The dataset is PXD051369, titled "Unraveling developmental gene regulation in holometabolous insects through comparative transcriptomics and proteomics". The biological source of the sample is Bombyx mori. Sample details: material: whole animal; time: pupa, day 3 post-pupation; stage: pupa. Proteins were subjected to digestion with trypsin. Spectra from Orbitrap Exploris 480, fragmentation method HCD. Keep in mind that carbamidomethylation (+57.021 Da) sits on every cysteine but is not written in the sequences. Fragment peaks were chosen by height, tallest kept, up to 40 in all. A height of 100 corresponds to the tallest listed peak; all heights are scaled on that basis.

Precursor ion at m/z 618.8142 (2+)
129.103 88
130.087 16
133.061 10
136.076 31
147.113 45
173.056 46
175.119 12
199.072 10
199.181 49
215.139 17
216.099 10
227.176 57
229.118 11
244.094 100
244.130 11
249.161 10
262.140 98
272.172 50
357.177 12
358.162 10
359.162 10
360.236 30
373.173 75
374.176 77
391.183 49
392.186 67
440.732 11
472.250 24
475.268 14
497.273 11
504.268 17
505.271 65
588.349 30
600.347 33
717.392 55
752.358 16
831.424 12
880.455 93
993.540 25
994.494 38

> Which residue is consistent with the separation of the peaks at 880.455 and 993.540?
The interval measures 113.085 and matches leucine or isoleucine (L/I), residue mass 113.084.

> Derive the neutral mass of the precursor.
1235.614 Da, where the mass equals 2 times (m/z − 1.00728).

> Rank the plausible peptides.
DGALYELDGRK
P(correct): 99%

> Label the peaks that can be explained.
129.103: y1-H2O
130.087: y1-NH3
136.076: Imm-Y
147.113: y1
173.056: b2
216.099: a3
244.094: b3
357.177: b4
358.162: internal ELD
360.236: y3
440.732: y7 2+
475.268: y4
497.273: y8 2+
588.349: y5
717.392: y6
880.455: y7
993.540: y8

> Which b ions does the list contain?
b2, b3 and b4.

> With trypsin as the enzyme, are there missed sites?
Yes: after R10 (1 in all).